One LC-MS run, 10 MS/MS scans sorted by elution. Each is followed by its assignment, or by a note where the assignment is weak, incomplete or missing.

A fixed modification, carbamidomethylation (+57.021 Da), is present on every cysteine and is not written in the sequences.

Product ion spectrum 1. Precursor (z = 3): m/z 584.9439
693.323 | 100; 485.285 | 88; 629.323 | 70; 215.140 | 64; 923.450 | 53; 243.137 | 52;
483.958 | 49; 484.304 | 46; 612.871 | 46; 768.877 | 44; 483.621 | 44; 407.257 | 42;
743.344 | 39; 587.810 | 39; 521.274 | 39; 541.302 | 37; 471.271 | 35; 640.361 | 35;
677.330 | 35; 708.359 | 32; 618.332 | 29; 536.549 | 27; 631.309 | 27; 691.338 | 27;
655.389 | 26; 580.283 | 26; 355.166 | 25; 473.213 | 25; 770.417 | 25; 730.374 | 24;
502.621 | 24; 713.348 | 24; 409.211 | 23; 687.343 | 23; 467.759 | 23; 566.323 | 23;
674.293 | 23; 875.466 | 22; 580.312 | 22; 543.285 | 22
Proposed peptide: SEYEAHLSQQEYIR
Confidence: 90%
Fragment matches:
  580.312 y4
  687.343 y11^2
  691.338 y5-17
  708.359 y5
  768.877 y12^2
  923.450 y7

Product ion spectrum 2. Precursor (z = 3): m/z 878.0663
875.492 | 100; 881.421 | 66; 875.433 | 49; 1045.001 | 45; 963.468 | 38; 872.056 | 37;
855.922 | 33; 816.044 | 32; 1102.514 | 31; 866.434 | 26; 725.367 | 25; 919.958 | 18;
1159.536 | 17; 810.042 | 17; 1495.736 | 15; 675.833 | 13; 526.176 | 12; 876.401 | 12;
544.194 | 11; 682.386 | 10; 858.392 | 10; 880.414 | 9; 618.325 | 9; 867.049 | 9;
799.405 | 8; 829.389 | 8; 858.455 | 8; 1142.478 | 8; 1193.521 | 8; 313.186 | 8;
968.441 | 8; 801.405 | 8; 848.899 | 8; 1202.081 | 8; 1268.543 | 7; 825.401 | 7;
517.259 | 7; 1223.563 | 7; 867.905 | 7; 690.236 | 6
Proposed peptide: GEQNDYSQNFVDTGM[Oxidation]RPQNFIR
Confidence: 90%
Fragment matches:
  544.194 b5
  618.325 y10^2
  675.833 y11^2
  690.236 b6-17
  725.367 y12^2
  816.044 y20^3
  855.922 y14^2
  872.056 p-18^3
  919.958 y15^2
  963.468 y16^2
  1045.001 y17^2
  1102.514 y18^2
  1159.536 y19^2
  1223.563 y20^2

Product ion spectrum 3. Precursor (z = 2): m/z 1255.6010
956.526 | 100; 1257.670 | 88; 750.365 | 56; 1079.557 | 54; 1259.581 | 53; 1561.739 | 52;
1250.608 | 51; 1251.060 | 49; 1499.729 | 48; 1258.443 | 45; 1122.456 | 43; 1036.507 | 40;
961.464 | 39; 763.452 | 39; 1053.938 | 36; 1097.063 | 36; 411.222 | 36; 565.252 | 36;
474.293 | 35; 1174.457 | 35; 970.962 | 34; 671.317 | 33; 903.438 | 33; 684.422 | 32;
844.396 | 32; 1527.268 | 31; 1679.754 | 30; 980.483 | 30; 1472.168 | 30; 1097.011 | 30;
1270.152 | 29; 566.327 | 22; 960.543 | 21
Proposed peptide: VQLDSICSNELGDPNAISEVHGR
Confidence: 60%
Fragment matches:
  903.438 b8
  1079.557 y10
  1259.581 b11

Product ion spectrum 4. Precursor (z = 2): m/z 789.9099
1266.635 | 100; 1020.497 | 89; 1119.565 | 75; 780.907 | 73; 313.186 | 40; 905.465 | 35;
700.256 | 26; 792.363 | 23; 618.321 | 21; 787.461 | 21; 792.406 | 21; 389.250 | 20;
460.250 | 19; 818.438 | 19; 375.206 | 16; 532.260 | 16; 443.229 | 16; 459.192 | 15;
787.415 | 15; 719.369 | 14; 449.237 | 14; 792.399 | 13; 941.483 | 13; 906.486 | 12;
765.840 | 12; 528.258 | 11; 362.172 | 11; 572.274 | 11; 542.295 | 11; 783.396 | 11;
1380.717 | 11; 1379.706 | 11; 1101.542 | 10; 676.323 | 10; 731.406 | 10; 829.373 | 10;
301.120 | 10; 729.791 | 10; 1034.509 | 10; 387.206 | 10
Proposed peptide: QAIFVDSSINDTIR
Confidence: 99%
Fragment matches:
  313.186 b3
  362.172 int. FVD
  389.250 y3
  443.229 b4-17
  460.250 b4
  542.295 b5-17
  618.321 y5
  731.406 y6
  780.907 p-18^2
  818.438 y7
  905.465 y8
  1020.497 y9
  1101.542 y10-18
  1119.565 y10
  1266.635 y11
  1379.706 y12
  1380.717 y12 M+1

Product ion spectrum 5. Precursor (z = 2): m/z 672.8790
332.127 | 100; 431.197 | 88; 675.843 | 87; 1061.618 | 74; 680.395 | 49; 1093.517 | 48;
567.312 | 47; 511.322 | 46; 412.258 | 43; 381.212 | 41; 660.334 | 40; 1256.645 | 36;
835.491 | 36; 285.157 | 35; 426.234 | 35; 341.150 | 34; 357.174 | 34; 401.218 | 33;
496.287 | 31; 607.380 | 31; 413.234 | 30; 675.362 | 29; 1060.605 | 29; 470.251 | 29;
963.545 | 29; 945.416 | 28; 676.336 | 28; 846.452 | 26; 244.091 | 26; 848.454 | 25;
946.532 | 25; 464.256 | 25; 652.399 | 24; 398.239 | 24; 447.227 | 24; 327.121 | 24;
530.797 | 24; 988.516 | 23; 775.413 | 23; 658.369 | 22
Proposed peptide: VANPQDILIFSK
Confidence: 90%
Fragment matches:
  285.157 b3
  381.212 y3
  530.797 y9^2
  607.380 y5
  835.491 y7
  946.532 b9-18
  963.545 y8
  1060.605 y9

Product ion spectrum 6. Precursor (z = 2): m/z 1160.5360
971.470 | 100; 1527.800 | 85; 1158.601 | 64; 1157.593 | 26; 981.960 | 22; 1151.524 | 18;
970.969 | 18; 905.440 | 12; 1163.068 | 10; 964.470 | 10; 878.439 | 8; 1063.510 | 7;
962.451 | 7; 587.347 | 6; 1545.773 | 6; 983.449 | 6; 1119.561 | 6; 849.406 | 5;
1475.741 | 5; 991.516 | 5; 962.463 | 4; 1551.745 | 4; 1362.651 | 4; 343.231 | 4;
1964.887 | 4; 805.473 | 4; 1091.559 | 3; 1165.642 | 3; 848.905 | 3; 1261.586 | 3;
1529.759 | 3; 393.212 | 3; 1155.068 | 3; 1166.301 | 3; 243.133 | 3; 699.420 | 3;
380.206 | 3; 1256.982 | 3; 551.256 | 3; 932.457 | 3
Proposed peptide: FSSSSSFDLTNGGSEETPFPVK
Confidence: 60%
Fragment matches:
  343.231 y3
  587.347 y5
  1151.524 p-18^2
  1261.586 y12
  1362.651 y13
  1475.741 y14

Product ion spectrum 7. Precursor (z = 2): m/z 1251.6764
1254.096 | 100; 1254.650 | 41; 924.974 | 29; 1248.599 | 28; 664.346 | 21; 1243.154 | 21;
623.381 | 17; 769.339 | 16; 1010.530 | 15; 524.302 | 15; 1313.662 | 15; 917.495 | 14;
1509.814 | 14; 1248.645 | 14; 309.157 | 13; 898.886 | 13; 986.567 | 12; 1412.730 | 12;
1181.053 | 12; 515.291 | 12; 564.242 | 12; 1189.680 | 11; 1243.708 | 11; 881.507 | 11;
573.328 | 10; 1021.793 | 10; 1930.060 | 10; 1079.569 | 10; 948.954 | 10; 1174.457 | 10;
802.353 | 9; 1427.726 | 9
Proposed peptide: LTALSSPSQSLNNPINLEVTLYK
Confidence: 60%
Fragment matches:
  524.302 y4
  573.328 b6
  623.381 y5
  1189.680 y10
  1243.154 p-17^2
  1313.662 b13
  1930.060 y17

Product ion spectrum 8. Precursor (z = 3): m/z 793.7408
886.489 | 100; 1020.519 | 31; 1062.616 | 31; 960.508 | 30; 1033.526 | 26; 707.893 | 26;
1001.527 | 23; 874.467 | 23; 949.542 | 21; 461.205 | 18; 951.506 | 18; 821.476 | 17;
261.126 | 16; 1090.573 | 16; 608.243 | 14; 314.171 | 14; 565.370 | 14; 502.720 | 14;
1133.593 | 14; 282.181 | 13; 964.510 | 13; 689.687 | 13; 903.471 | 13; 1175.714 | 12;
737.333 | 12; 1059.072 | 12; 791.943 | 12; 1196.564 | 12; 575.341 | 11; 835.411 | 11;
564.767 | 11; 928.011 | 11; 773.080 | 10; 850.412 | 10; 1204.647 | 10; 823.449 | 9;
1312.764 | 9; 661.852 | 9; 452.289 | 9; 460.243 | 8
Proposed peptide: AELM[Oxidation]M[Oxidation]PYAQHLLQFVELVSK
Confidence: 90%
Fragment matches:
  261.126 int. LM[Oxidation]
  314.171 b3
  461.205 b4
  575.341 y5
  608.243 b5
  821.476 y7
  886.489 y15^2
  949.542 y8
  1001.527 y17-64^2
  1033.526 y17^2
  1062.616 y9
  1175.714 y10
  1312.764 y11

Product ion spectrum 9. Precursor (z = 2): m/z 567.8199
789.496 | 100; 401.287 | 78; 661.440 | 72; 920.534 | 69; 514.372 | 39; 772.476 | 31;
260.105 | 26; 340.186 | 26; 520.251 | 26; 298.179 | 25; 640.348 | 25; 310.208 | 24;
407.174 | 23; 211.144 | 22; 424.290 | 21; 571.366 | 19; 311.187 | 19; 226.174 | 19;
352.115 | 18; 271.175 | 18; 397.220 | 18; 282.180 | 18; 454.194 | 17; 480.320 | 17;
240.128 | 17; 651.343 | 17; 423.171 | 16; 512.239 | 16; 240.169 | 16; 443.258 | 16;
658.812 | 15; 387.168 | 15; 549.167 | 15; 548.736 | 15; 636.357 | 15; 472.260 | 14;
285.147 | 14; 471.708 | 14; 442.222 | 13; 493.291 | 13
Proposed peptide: DVMQFLLIR
Confidence: 99%
Fragment matches:
  260.105 int. MQ
  271.175 y2-17
  401.287 y3
  407.174 int. MQF
  514.372 y4
  661.440 y5
  772.476 y6-17
  789.496 y6
  920.534 y7

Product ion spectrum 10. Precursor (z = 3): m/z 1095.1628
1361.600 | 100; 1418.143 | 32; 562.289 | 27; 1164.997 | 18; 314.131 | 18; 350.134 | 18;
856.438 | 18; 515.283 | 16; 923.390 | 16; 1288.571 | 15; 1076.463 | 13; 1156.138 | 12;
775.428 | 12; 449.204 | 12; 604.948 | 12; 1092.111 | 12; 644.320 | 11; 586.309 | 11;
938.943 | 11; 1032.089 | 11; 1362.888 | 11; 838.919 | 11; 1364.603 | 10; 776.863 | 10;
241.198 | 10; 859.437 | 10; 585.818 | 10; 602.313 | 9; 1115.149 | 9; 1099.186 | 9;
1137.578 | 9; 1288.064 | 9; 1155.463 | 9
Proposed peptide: GYEVIFFTDPVDEYLM[Oxidation]QYLM[Oxidation]DYEDKK
Confidence: 60%
Fragment matches:
  350.134 b3
  449.204 b4
  562.289 b5
  1288.064 y20^2
  1288.571 y20^2 M+1
  1361.600 y21^2
  1418.143 y22^2

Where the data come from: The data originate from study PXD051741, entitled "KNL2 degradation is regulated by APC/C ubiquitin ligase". Sample organism: Arabidopsis thaliana. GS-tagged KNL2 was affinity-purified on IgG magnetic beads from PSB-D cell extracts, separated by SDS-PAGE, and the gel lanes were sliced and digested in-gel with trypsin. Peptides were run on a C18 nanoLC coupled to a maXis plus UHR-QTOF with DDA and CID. The sample: extract: IgG bead affinity purification, in-gel tryptic digest. Protease used: trypsin. Instrument = maXis.